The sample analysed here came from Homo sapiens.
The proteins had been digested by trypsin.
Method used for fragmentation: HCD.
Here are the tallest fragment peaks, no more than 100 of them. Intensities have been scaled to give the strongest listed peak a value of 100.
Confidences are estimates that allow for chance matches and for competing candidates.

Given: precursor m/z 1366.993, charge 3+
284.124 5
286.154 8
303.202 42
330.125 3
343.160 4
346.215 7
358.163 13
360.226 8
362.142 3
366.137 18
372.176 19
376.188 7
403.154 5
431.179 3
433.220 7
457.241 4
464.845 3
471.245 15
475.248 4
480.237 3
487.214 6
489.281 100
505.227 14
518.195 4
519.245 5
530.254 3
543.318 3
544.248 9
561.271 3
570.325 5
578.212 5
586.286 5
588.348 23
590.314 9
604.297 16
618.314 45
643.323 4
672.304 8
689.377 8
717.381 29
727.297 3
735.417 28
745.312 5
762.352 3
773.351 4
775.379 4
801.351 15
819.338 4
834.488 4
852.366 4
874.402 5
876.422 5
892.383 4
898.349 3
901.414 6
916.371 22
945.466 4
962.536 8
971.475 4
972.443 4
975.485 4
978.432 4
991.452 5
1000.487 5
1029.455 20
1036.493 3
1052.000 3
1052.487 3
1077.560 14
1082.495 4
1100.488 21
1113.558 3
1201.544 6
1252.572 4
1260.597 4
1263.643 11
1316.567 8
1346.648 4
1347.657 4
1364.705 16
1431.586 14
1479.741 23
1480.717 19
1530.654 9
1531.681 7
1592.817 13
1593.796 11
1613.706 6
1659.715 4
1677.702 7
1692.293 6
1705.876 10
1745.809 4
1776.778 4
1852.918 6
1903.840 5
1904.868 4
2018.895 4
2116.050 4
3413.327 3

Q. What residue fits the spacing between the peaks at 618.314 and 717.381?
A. The two peaks differ by 99.067; this matches valine (V), residue mass 99.068.

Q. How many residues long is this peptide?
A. Residue count: 35.

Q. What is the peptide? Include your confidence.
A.
1. FVIEEVPGELM[Oxidation]QEDLATDDVM[Oxidation]LLDTWDQVFVWVGK (secure, 99%)

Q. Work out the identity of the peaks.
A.
284.124: internal PGE
286.154: internal VW
303.202: y3
343.160: internal DQV
360.226: b3
372.176: internal IEE
433.220: internal FVW
471.245: internal VIEE
489.281: y4
588.348: y5
590.314: a5
618.314: b5
672.304: internal PGELM[Oxidation]Q
717.381: b6
735.417: y6
834.488: y7
962.536: y8
1000.487: b9
1077.560: y9
1260.597: b11
1263.643: y10
1347.657: y11-NH3
1364.705: y11
1479.741: y12
1592.817: y13
1705.876: y14
1745.809: b15
1852.918: y15